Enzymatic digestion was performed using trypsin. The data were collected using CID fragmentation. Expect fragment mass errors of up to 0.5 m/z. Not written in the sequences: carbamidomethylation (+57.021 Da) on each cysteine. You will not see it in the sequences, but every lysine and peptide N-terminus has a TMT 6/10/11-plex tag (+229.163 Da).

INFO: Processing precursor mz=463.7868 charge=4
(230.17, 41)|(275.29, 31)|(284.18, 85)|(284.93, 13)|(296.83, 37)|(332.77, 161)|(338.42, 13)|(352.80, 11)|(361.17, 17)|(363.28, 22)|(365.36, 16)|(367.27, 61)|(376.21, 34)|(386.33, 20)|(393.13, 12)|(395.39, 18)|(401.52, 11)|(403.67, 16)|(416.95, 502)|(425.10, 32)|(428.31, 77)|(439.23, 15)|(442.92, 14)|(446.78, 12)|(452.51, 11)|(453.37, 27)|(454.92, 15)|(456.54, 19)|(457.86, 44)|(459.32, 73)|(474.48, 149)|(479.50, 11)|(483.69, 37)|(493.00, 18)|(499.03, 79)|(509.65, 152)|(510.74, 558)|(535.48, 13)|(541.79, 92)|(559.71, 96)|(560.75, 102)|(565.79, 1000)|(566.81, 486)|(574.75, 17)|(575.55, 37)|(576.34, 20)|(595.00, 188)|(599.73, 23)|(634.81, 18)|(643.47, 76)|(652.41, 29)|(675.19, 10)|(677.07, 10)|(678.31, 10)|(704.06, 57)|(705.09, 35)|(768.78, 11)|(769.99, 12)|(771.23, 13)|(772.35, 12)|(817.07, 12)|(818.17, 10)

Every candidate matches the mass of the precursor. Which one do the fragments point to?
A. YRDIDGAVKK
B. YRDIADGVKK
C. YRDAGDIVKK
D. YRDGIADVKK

Candidate D. Matched b and y ions: 13 for A, 13 for B, 12 for C and 16 for D.

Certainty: 0.99
Identified fragments:
| m/z | ion |
|---|---|
| 275.29 | b2(2+) |
| 332.77 | b3(2+) |
| 367.27 | y2(2+) |
| 376.21 | y1 |
| 416.95 | y3(2+) |
| 453.37 | b6(2+) |
| 474.48 | y4(2+) |
| 509.65 | y5(2+) |
| 510.74 | b7(2+) |
| 560.75 | b8(2+) |
| 595.00 | y7(2+) |
| 652.41 | y8(2+) |